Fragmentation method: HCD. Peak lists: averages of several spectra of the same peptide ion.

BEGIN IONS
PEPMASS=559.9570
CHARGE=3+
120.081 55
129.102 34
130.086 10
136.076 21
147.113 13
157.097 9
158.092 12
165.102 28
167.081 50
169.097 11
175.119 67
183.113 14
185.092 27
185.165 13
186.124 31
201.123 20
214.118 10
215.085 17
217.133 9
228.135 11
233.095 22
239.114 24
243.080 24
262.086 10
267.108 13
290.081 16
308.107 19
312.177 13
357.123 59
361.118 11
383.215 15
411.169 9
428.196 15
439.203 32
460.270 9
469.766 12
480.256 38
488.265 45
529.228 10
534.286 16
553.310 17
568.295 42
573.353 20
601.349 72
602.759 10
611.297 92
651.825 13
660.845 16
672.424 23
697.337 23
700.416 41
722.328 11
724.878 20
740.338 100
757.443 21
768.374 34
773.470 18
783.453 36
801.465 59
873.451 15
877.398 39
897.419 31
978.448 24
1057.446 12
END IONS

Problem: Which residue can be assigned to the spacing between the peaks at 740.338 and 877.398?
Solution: Spacing 137.060 -> histidine (H), residue mass 137.059.

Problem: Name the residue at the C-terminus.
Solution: Arginine (R).

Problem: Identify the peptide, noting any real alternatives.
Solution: RTMVIVTHEMSFAR (very high, 99%)

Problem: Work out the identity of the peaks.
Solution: imm F at 120.081, y1-NH3 at 158.092, y1 at 175.119, internal-VT-H2O at 183.113, internal-VT at 201.123, internal-TM-H2O at 215.085, internal-TM at 233.095, internal-TH at 239.114, internal-HE at 267.108, y7^2 at 439.203, a4 at 460.270, b8^2 at 469.766, y4 at 480.256, b4 at 488.265, b9^2 at 534.286, a5 at 573.353, b5 at 601.349, y5 at 611.297, a6 at 672.424, b6 at 700.416, y6-H2O at 722.328, y6 at 740.338, a7 at 773.470, b7-H2O at 783.453, b7 at 801.465, y7 at 877.398, y8 at 978.448